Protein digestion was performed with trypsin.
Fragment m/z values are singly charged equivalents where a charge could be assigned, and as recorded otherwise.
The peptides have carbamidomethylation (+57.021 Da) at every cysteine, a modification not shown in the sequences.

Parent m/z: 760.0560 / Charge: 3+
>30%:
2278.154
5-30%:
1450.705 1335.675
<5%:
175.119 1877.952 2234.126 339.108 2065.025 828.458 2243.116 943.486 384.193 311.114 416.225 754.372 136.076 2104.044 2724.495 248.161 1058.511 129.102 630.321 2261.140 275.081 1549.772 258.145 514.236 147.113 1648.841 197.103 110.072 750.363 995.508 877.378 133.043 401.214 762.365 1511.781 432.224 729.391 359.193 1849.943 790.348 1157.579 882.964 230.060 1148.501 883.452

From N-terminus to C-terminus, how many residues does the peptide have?
21 residues.

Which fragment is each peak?
175.119,y1 +R
401.214,y3 +PE
630.321,y5 +TQ
729.391,y6 +V
828.458,y7 +V
943.486,y8 +D
1058.511,y9 +D
1157.579,y10 +V
1511.781,y14
882.964,y16^2 +PR
2065.025,y19 +GEN
514.236,b5
1335.675,b13
1450.705,b14 +D
1549.772,b15 +V
1648.841,b16 +V
1877.952,b18 +TQ
2104.044,b20 +PE
995.508,y18-18^2
197.103,b2-17
750.363,b7-17
1849.943,a18
2278.154,p
258.145,int. GTV

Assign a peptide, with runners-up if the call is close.
GRGENPRPGTVVDDVVTQPER
Assignment confidence: 0.99
Competing matches: -

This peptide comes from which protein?
Piwi-like protein Siwi (LOC118265711, A0A2H1VJ96, Spodoptera frugiperda), residues 784 to 804.

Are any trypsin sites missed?
Missed after R2; count 1.

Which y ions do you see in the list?
y1, y3, y5, y6, y7, y8, y9, y10, y14, y16 and y19.

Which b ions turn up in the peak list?
b5, b13, b14, b15, b16, b18 and b20.